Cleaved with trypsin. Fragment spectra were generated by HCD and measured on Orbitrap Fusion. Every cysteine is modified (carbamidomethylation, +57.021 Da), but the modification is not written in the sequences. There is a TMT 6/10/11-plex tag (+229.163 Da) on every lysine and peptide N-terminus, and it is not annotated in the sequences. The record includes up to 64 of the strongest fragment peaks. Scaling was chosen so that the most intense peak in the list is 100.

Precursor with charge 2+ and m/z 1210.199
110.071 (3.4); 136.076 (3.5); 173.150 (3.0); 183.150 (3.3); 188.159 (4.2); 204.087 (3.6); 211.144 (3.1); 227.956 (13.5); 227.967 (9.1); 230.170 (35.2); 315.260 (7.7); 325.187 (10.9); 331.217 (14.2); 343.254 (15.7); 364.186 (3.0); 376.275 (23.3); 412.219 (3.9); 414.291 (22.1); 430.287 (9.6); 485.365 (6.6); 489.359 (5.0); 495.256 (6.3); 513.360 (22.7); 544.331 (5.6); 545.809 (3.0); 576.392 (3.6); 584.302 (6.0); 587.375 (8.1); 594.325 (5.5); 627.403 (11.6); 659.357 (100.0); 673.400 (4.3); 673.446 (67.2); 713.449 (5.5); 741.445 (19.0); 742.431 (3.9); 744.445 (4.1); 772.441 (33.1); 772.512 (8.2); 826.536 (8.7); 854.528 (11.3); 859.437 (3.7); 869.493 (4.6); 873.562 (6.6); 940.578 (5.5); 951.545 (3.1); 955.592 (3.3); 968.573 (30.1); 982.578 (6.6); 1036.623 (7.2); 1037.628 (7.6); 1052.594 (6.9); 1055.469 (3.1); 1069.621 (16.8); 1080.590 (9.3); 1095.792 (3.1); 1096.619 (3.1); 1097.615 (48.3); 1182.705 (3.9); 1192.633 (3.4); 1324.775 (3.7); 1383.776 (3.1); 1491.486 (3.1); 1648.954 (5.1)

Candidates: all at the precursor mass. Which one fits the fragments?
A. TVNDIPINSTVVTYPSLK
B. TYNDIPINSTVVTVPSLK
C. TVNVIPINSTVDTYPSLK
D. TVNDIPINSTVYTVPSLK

Chosen: D (TVNDIPINSTVYTVPSLK).

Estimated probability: 99%
Annotation: 659.357: b4, 673.446: y4, 230.170: intact tag, 772.441: b5, 376.275: y1, 331.217: b1, 325.187: internal-PIN, 430.287: b2, 772.512: y5, 1037.628: y7 M+1, 1036.623: y7, 982.578: b7, 873.562: y6, 544.331: b3, 489.359: y2, 869.493: b6, 744.445: a5, 412.219: internal-PINS, 576.392: y3, 136.076: immonium Y, 183.150: internal-IP-28, 211.144: internal-IP, 1096.619: b8, 1383.776: b11, 364.186: internal-TVY